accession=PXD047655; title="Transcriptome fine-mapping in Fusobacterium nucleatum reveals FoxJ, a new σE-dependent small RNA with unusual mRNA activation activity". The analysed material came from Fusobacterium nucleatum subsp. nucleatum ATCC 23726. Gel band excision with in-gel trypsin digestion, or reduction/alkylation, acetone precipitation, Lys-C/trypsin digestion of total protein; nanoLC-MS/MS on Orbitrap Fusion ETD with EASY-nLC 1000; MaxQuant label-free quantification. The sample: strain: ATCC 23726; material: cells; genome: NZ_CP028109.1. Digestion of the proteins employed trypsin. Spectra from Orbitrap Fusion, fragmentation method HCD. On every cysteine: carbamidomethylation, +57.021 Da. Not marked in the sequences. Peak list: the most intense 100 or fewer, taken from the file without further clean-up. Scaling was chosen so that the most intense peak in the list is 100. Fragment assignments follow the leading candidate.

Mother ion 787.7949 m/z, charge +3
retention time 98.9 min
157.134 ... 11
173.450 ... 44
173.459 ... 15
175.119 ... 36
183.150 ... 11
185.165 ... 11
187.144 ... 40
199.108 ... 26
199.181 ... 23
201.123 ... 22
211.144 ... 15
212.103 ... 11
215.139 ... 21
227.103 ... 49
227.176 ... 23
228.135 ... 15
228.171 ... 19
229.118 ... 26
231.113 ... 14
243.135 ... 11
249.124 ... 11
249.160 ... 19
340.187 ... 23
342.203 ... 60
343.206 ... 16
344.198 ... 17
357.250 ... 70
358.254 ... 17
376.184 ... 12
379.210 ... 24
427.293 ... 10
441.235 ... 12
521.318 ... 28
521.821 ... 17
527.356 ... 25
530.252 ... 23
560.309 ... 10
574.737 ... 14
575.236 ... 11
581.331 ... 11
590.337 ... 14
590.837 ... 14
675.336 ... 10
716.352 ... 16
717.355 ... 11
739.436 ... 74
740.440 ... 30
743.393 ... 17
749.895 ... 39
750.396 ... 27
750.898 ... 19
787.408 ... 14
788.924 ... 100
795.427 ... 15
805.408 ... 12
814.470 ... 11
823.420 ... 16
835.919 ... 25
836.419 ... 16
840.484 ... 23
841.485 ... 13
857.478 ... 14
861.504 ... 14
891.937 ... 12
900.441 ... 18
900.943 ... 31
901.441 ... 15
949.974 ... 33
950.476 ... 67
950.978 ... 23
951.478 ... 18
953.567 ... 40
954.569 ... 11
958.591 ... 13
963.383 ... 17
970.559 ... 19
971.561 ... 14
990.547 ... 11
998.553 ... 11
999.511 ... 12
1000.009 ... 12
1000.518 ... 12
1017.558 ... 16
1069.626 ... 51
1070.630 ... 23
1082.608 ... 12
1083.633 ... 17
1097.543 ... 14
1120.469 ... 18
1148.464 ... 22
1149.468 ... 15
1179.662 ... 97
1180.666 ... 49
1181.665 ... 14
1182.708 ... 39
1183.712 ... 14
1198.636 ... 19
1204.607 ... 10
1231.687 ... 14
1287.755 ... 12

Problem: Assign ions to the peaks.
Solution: 211.144 b2-NH3 | 228.171 b2 | 340.187 internal-IPE | 357.250 y3 | 358.254 y3 M+1 | 441.235 internal-PELT | 527.356 y5 | 581.331 y11-H2O^2 | 590.337 y11^2 | 590.837 y11^2 M+1 | 739.436 y7 | 740.440 y7 M+1 | 840.484 y8 | 841.485 y8 M+1 | 857.478 b8 | 953.567 y9 | 954.569 y9 M+1 | 970.559 b9 | 971.561 b9 M+1 | 1069.626 b10 | 1070.630 b10 M+1 | 1082.608 y10 | 1179.662 y11 | 1180.666 y11 M+1 | 1181.665 y11 M+2 | 1182.708 b11 | 1183.712 b11 M+1

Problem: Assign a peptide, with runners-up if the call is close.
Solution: VKVEGKTDLVIPELTPDGLPLK (99%)

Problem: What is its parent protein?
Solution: Leucine-rich repeat domain-containing protein (HMPREF0397_0753, D5RC18), residues 29 to 50.

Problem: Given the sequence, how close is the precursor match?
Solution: The error is +2.6 ppm, given a calculated m/z of 787.7928.